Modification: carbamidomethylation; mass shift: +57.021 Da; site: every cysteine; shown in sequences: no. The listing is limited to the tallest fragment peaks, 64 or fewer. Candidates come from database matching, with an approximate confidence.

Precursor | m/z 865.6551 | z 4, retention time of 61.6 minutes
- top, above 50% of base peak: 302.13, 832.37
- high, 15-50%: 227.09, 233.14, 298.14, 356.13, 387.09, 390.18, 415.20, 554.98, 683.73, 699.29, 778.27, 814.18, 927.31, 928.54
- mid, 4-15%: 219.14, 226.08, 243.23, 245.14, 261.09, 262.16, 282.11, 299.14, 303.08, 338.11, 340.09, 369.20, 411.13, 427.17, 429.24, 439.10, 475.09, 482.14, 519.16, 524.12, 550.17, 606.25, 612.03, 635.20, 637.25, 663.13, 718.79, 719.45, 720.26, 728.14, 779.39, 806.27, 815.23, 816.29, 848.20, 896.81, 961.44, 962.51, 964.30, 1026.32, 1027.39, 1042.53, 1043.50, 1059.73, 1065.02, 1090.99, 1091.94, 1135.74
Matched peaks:
427.17 → y_3+
612.03 → y_5+
699.29 → y_6+
814.18 → y_7+
927.31 → y_8+
1026.32 → y_9+
683.73 → y_12++
718.79 → y_13++
832.37 → y_15++
896.81 → y_16++
1042.53 → y_18++
1090.99 → y_19++
302.13 → b_3+
415.20 → b_4+
806.27 → b_7+
964.30 → b_9+
554.98 → y_4+ or y_15+++
815.23 → y_7+ iso1
1027.39 → y_9+ iso1
Peptide: N[+0.9840]GEIPFFTGIDSPYEEPEAPELVLDSGQHDR
Reliability: 95%
Could also be: none
Modifications: deamidation on N1 | Formula: C153H223N37O55 | Calculated mass: 3458.5790 Da | Mass error: +3.5 ppm | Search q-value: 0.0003 | Precursor neutral mass: 3458.591 Da | Residues whose order the peaks leave open: N1-E3, P5-F7, T8-G9, I10-S12, Y14-E15, P17-E18, P20-L22, G27-Q28, H29-R31

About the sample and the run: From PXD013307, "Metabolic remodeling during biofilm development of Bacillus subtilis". Source organism: Bacillus subtilis subsp. subtilis NCIB 3610 = ATCC 6051 = DSM 10. Sample conditions: strain: NCIB 3610; material: pellicle biofilm cells; time: 32 h. Proteolytic enzyme: trypsin. These are HCD spectra. Fragments were measured at unit resolution, so match them within 0.5 m/z.